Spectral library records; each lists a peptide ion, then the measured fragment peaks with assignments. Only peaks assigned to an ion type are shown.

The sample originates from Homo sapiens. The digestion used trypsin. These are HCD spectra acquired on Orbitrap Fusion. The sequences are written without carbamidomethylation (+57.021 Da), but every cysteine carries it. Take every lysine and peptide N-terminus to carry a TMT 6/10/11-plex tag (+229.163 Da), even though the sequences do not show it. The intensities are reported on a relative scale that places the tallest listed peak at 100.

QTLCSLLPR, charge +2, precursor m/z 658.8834
101.0710 18 imm Q
133.0431 16 imm C(cam)
175.1190 71 y1
230.1702 100 cleaved tag
255.1451 63 y2-NH3
272.1719 31 y2
330.2345 22 a1
358.2293 37 b1
459.2769 20 b2
572.3627 21 b3
649.8764 21 prec-H2O++
650.3752 37 prec-NH3++
819.4255 50 b5
858.4881 21 y7
932.5085 75 b6
959.5361 63 y8
1045.5946 60 b7
Chance of being right: 0.99

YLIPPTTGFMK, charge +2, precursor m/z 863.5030
230.1701 19 cleaved tag
365.2382 5 a1
376.2754 9 y1
393.2333 24 b1
478.3228 9 a2
505.7784 1 y7++
506.3173 67 b2
554.3071 17 y8++
591.4071 10 a3
601.2986 2 internal-PPTTGF
619.4020 67 b3
654.3845 2 y3
711.4069 6 y4
716.4527 1 b4
812.4547 6 y5
895.4958 1 y6-H2O
913.5032 5 y6
1010.5544 15 y7
1089.5961 4 y8-H2O
1107.6071 100 y8
1220.6914 7 y9
1333.7766 3 y10
1334.7748 3 y10 iso1
Chance of being right: 0.99